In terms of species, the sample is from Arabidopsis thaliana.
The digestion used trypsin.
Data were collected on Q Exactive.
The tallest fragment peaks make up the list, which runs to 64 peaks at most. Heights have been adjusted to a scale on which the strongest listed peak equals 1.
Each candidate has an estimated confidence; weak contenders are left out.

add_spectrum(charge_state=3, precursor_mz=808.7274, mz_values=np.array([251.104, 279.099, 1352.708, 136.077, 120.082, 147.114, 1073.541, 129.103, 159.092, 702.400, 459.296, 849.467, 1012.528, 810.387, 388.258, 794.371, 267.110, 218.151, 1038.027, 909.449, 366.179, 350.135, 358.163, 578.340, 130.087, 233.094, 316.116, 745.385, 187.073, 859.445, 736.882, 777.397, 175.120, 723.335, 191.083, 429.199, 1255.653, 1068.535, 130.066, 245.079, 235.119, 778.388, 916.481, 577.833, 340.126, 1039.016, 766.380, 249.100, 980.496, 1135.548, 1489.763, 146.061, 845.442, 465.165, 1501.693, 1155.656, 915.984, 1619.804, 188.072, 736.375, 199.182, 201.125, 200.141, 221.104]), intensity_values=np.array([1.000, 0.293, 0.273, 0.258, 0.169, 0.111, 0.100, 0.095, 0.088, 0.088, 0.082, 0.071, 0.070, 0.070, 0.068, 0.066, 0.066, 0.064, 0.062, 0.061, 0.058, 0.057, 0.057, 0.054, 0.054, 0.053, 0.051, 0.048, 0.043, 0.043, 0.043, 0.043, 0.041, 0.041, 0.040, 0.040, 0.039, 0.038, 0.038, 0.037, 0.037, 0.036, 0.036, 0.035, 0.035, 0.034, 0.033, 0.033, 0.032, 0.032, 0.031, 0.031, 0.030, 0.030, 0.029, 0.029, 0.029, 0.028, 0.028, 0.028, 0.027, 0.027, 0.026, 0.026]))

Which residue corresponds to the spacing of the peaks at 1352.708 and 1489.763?
The observed gap, 137.055, agrees with the residue mass of histidine (H), 137.059.

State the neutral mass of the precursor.
Multiplying (m/z − 1.00728) by 3 gives a neutral mass of 2423.160 Da.

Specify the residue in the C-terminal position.
Lysine (K).

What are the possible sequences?
DYADELVEHPSGVYFGWAGLAK
Estimated confidence: 99%
Could also be: none

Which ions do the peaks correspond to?
a(2)+ at 251.104, b(2)+ at 279.099, y(13)+ at 1352.708, immonium Y at 136.077, immonium F at 120.082, y(1)+ at 147.114, y(20)++ at 1073.541, y(1)-H2O+ at 129.103, immonium W at 159.092, y(7)+ at 702.400, y(5)+ at 459.296, y(8)+ at 849.467, y(9)+ at 1012.528, y(4)+ at 388.258, EH internal at 267.110, y(2)+ at 218.151, y(19)++ at 1038.027, VEH internal at 366.179, b(3)+ at 350.135, DEL internal at 358.163, y(1)-NH3+ at 130.087, ADE internal at 316.116, y(14)++ at 745.385, AD internal at 187.073, y(16)++ at 859.445, y(14)-NH3++ at 736.882, ADEL internal at 429.199, y(12)+ at 1255.653, DE internal at 245.079, HP internal at 235.119, y(17)++ M+1 at 916.481, EH-H2O internal at 249.100, y(14)+ at 1489.763, b(4)+ at 465.165, y(17)++ at 915.984, y(14)-H2O++ at 736.375, y(2)-NH3+ at 201.125, y(2)-H2O+ at 200.141